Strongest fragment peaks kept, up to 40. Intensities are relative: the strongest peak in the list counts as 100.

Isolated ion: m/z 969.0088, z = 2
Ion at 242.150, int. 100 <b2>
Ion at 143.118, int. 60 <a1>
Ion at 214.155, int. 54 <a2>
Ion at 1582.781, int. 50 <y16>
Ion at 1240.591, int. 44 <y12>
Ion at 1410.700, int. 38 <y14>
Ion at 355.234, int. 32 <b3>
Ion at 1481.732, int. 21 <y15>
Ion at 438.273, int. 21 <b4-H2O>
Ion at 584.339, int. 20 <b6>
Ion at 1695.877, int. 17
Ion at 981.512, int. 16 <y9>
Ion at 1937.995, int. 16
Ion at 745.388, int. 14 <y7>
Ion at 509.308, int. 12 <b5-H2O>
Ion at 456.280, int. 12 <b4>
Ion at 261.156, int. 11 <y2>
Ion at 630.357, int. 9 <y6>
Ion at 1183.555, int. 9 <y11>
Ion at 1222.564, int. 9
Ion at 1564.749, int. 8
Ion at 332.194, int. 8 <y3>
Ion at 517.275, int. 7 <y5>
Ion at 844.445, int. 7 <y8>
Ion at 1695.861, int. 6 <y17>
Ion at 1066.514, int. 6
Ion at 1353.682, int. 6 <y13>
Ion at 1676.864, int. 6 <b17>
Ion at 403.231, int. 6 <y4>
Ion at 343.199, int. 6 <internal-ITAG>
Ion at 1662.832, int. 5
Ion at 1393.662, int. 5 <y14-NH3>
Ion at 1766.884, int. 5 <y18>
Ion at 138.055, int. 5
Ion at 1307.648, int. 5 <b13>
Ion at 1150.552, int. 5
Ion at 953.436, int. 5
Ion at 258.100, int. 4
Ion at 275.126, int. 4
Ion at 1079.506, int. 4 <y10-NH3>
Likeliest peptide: [Carbamidomethyl]-IAITAGIGSDHVDLNAANK (confidence 90%)
Modifications: carbamidomethylation on the N-terminus
Molecular formula: C82H137N25O29
Monoisotopic mass: 1936.0014 Da
Share of listed intensity explained: 88%
Backbone bonds with an ion: 16 of 18
Neutral mass: 1936.003 Da
Order not shown by the fragments: S9-D10, N18-K19

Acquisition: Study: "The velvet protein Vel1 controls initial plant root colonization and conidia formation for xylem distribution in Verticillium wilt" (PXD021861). Organism(s): Verticillium dahliae JR2. Sample conditions: strain: JR2; material: mycelium; medium: potato dextrose medium; time: 72 h growth; extract: GFP-Trap affinity pull-down. The proteins underwent trypsin digestion. Instrument: Q Exactive HF. Fragments with a clear isotope pattern were recalculated as singly charged ions.